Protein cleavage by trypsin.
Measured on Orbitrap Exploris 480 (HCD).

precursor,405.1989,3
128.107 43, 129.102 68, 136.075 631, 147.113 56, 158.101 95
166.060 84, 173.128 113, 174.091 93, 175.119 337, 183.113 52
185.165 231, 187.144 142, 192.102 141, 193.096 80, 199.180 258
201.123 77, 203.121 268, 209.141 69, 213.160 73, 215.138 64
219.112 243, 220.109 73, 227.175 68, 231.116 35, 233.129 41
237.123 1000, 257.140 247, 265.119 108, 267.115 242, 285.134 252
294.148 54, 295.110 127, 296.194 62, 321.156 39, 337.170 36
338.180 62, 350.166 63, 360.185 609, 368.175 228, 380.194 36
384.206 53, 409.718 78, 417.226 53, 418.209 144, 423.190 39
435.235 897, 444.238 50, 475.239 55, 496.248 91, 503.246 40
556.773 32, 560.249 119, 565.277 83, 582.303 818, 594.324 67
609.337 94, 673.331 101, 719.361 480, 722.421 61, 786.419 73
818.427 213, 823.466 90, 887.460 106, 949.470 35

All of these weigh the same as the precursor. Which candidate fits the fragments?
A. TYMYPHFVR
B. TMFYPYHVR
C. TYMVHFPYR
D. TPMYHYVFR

C - TYMVHFPYR.

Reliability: 0.99
Marked peaks: 175.119 is y1, 338.180 is y2, 435.235 is y3, 582.303 is y4, 719.361 is y5, 360.185 is y5²⁺, 818.427 is y6, 409.718 is y6²⁺, 949.470 is y7, 475.239 is y7²⁺, 556.773 is y8²⁺, 265.119 is b2, 321.156 is y2-NH3, 417.226 is y3-H2O, 418.209 is y3-NH3, 565.277 is y4-NH3, 237.123 is a2, 203.121 is internal-MV-CO, 231.116 is internal-MV, 257.140 is internal-HF-CO, 267.115 is internal-YM-CO, 285.134 is internal-HF, 295.110 is internal-YM, 368.175 is internal-MVH, 384.206 is internal-VHF, 136.075 is Imm-Y
Apparently also in the isolation window: ILVTLLHEM(ox)K (3+), giving 147.113 is y1, 227.175 is b2, 294.148 is y2, 423.190 is y3, 560.249 is y4, 673.331 is y5, 786.419 is y6, 887.460 is y7